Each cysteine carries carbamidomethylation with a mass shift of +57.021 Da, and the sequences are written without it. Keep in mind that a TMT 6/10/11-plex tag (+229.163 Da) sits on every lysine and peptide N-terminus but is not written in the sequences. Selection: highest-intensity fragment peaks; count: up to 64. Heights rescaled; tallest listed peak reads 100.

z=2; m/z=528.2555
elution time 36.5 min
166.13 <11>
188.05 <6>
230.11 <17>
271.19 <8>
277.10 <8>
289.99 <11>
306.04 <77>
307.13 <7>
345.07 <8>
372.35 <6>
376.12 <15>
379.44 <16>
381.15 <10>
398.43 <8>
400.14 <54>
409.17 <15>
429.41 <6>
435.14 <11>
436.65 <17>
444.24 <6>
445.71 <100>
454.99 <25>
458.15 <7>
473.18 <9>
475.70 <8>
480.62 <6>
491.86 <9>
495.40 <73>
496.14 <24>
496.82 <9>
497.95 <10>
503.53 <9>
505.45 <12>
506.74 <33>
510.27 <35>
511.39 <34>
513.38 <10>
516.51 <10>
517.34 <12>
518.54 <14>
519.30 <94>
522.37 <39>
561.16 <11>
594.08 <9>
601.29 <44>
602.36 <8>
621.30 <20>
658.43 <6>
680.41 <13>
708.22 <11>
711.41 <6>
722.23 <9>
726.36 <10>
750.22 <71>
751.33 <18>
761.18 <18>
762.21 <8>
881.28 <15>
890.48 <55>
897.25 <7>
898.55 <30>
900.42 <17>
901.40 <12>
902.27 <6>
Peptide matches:
- AATQCEF (prob. 90%)
Mods: only the fixed ones
Elemental formula: C42[13C]4H71N10[15N]O15S
Calculated mass: 1054.4956 Da
Precursor mass error: +0.8 ppm
Share of listed intensity explained: 22%
Bonds covered: 5 of 6
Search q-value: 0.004
Measured neutral mass: 1054.496 Da
Residues whose order the peaks leave open: A1-A2
Assignments: precursor-H2O²⁺ 519.30 | b6 890.48 | b4 601.29 | y3 454.99 | b5 761.18 | y1 166.13 | b3 473.18 | b4 iso1 602.36 | y2-H2O 277.10 | b5 iso1 762.21 | b2 372.35

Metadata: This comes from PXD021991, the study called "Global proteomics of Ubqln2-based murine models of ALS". The study's record names Homo sapiens and Mus musculus. Conditions of this sample: material: hippocampus; tmt channels: Ubqln2 knockout and wild type littermates mixed; method: TMT10-plex SPS-MS3, Orbitrap Fusion; fraction: 7. The enzyme used for digestion was trypsin. The fragments were produced by CID. Fragment tolerance: 0.5 m/z.